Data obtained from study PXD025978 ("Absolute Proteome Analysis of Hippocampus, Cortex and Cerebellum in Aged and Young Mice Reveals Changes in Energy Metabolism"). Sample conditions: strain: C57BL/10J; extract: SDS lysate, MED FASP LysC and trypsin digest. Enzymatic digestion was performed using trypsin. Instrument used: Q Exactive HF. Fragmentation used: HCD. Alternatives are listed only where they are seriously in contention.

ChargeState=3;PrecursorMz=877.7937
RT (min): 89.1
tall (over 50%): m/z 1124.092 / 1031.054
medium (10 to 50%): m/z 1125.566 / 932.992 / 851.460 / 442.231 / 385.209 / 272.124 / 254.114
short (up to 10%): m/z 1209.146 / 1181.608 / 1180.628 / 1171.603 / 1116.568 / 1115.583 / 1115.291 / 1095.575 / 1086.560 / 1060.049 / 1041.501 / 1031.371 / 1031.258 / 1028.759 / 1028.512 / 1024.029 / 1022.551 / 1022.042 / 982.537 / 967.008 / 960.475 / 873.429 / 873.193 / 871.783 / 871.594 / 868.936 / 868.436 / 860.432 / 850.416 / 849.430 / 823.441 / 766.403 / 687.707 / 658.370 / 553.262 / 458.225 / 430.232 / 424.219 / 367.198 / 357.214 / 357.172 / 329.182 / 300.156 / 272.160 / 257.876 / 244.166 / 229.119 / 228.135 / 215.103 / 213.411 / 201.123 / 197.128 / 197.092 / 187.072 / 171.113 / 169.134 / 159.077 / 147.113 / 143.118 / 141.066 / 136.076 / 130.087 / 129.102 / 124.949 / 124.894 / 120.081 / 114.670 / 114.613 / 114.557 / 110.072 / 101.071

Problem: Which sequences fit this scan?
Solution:
  (+42.01)-ATGLGEPVYGLSEEEGESRILRVK: 99%

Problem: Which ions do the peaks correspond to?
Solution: y(1)+ = 147.113, y(7)+ = 871.594, y(11)++ = 658.370, y(13)++ = 766.403, y(15)++ = 851.460, y(16)++ = 932.992, y(17)++ = 982.537, y(18)++ = 1031.054, y(19)++ = 1095.575, y(20)++ = 1124.092, y(21)++ = 1180.628, y(22)++ = 1209.146, b(2)+ = 215.103, b(3)+ = 272.124, b(4)+ = 385.209, b(5)+ = 442.231, y(1)-H2O+ = 129.102, y(1)-NH3+ = 130.087, y(18)-H2O++ = 1022.042, y(18)-NH3++ = 1022.551, y(19)-H2O++ = 1086.560, y(20)-NH3++ = 1115.583, b(2)-H2O+ = 197.092, b(3)-H2O+ = 254.114, b(4)-H2O+ = 367.198, b(5)-H2O+ = 424.219, b(6)-H2O+ = 553.262, a(4)+ = 357.214, prec-H2O+++ = 871.783, int(TG-H2O) = 141.066, int(GL-CO) = 143.118, int(TG) = 159.077, int(PV-CO) = 169.134, int(GL) = 171.113, int(GE) = 187.072, int(PV) = 197.128, int(LS) = 201.123, int(GLG) = 228.135, int(TGL) = 272.160, int(LGE) = 300.156, int(TGLG) = 329.182, imm(Y) = 136.076

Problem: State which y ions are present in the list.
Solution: y1, y7, y11, y13, y15, y16, y17, y18, y19, y20, y21 and y22.

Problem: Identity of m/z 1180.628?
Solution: It is y(21)++ at m/z 1180.628: the last 21 residues (LGEPVYGLSEEEGESRILRVK), charge 2+.